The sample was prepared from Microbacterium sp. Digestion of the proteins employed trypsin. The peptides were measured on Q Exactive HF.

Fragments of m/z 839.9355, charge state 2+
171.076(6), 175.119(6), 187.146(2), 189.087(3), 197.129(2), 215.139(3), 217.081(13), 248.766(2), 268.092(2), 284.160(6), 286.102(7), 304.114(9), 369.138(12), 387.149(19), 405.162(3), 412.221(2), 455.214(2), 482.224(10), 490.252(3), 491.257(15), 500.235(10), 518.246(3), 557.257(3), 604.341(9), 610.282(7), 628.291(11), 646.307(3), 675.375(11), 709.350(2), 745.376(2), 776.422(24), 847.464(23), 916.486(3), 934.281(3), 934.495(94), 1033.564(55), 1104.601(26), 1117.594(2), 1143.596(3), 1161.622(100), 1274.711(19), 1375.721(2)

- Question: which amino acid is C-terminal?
  Arginine, R.

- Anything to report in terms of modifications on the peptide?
  No, none.

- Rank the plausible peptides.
  #1 TDSTLGAVSATAITNTR 0.99

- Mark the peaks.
  1161.622 = y(12), 934.495 = y(9), 1033.564 = y(10), 1104.601 = y(11), 776.422 = y(7), 847.464 = y(8), 387.149 = b(4)-H2O, 1274.711 = y(13), 491.257 = y(4), 217.081 = b(2), 675.375 = y(6), 628.291 = b(7)-H2O, 500.235 = b(5)-H2O, 604.341 = y(5), 304.114 = b(3), 286.102 = b(3)-H2O, 175.119 = y(1), 490.252 = a(5), 189.087 = a(2), 215.139 = internal TL, 405.162 = b(4), 646.307 = b(7), 518.246 = b(5), 916.486 = y(9)-H2O, 557.257 = b(6)-H2O, 197.129 = internal TL-H2O, 745.376 = b(8), 187.146 = internal TL-CO

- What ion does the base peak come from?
  The annotation at m/z 1161.622 is y(12), which stands for the last 12 residues (GAVSATAITNTR), charge 1+.

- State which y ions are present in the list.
  y1, y4, y5, y6, y7, y8, y9, y10, y11, y12 and y13.

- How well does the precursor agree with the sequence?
  theoretical_mz=839.9339; error=+1.8 ppm.

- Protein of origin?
  Amidohydrolase (DC432_14890, A0A2T7VZK8, Microbacterium testaceum), residues 2 to 18.